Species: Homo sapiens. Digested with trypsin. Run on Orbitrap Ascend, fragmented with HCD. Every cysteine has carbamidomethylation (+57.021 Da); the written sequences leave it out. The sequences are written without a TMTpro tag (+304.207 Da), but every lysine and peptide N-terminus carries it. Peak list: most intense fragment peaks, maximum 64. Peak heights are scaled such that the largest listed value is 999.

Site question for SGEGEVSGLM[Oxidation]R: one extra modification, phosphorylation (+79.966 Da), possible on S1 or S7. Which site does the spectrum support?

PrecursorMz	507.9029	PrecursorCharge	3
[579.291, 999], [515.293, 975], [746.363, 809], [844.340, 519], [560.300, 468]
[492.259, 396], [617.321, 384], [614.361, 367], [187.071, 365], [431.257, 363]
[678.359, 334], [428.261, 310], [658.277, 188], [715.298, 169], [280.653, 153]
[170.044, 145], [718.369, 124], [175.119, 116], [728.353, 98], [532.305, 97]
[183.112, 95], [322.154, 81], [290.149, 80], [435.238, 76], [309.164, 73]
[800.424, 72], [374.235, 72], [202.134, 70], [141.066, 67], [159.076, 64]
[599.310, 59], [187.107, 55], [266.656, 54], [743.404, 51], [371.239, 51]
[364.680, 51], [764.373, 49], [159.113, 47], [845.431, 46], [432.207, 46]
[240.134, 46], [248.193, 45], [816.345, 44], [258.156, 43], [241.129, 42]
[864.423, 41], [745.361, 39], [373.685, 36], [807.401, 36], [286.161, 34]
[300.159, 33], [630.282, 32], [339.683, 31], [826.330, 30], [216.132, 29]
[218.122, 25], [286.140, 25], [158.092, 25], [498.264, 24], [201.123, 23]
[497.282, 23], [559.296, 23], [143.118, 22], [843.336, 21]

y(5) at 579.291, y(6) at 678.359 and b(5) at 844.340: consistent with S1, not with S7. Modification site S1, peptide S[Phospho]GEGEVSGLM[Oxidation]R.

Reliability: confident, 99%
Annotation: 579.291 = y(5), 515.293 = y(5)-CH4SO, 746.363 = b(5)-H3PO4, 844.340 = b(5), 560.300 = b(3)-H3PO4, 492.259 = y(4), 617.321 = b(4)-H3PO4, 614.361 = y(6)-CH4SO, 187.071 = int GE, 431.257 = b(2)-H3PO4, 678.359 = y(6), 428.261 = y(4)-CH4SO, 658.277 = b(3), 715.298 = b(4), 175.119 = y(1), 322.154 = y(2), 290.149 = y(5)^2, 435.238 = y(3), 800.424 = y(8)-CH4SO, 159.076 = int GE-CO, 187.107 = int VS, 743.404 = y(7)-CH4SO, 371.239 = y(3)-CH4SO, 159.113 = int VS-CO, 845.431 = b(6)-H3PO4, 816.345 = a(5), 258.156 = y(2)-CH4SO, 864.423 = y(8), 807.401 = y(7), 630.282 = a(3), 339.683 = y(6)^2, 826.330 = b(5)-H2O, 218.122 = y(3)^2, 286.140 = int GEV, 158.092 = y(1)-NH3